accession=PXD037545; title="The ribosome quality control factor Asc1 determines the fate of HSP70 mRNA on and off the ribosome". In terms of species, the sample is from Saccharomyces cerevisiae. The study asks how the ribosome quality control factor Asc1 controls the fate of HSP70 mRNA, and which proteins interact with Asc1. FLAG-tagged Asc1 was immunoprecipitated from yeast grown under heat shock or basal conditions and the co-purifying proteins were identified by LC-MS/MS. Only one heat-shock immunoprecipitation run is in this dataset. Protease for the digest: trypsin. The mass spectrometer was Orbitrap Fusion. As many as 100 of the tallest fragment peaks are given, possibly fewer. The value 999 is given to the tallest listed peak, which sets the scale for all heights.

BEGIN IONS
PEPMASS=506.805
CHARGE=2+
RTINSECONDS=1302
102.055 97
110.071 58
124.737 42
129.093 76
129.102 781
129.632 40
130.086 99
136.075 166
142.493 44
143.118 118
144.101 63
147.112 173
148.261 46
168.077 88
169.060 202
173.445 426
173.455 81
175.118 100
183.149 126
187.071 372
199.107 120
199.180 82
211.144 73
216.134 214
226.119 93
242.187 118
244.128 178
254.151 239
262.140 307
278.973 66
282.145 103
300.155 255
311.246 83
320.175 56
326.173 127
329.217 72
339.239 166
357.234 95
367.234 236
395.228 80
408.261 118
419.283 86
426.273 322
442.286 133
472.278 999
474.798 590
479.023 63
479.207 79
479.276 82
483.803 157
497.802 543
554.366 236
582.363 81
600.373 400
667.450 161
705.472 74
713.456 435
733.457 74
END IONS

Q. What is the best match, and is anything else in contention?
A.
1. EGIIKPIS(fo)K: 0.90

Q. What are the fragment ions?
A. 102.055 (a1); 129.102 (y1-H2O); 130.086 (y1-NH3); 147.112 (y1); 169.060 (b2-H2O); 183.149 (internal PI-CO); 187.071 (b2); 211.144 (internal PI); 242.187 (internal IK); 244.128 (y2-H2O); 262.140 (y2); 282.145 (b3-H2O); 300.155 (b3); 326.173 (internal PIS(fo)); 339.239 (internal IKP); 357.234 (y6^2); 367.234 (b7-H2O^2); 395.228 (b4-H2O); 442.286 (y8^2); 472.278 (y4); 497.802 (precursor-H2O^2); 582.363 (y5-H2O); 600.373 (y5); 713.456 (y6); 733.457 (b7-H2O)

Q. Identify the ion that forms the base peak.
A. Ion y4 is the peak at m/z 472.278: the last 4 residues (PISK), charge 1+.